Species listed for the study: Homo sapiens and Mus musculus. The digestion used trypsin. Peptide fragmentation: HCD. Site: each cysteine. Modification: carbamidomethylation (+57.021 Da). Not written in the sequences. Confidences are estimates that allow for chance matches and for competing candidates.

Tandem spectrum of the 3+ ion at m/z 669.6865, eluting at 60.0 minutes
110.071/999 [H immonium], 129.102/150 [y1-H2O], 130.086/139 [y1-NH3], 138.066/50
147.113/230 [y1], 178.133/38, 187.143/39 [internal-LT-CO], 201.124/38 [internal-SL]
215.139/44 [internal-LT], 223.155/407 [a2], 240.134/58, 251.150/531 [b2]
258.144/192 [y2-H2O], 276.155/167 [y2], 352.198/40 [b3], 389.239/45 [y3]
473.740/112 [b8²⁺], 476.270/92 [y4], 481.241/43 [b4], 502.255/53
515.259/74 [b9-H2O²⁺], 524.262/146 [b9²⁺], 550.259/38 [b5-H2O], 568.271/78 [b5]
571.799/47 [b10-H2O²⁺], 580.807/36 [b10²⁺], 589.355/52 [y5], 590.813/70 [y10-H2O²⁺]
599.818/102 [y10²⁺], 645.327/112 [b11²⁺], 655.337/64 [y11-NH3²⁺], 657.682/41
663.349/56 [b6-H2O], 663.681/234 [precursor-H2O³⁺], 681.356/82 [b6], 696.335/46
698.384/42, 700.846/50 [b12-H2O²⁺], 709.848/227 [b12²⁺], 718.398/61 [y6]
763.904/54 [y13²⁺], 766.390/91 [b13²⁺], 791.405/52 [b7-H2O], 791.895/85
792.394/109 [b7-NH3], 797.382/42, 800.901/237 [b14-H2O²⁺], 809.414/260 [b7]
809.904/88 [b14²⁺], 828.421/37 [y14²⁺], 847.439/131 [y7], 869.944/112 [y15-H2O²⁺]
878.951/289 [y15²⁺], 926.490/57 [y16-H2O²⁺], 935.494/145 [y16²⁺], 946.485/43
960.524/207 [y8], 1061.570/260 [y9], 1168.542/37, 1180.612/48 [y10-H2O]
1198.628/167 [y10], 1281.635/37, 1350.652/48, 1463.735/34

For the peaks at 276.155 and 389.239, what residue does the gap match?
That is a gap of 113.084, so it matches leucine or isoleucine (L/I) (residue mass 113.084).

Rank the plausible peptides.
- HLTESLQHTLEELSIEK | 99%

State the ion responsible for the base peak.
The annotation at m/z 110.071 is H immonium, which stands for the immonium ion of histidine.

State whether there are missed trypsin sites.
No missed cleavages.

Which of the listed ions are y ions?
y1, y2, y3, y4, y5, y6, y7, y8, y9, y10, y13, y14, y15 and y16.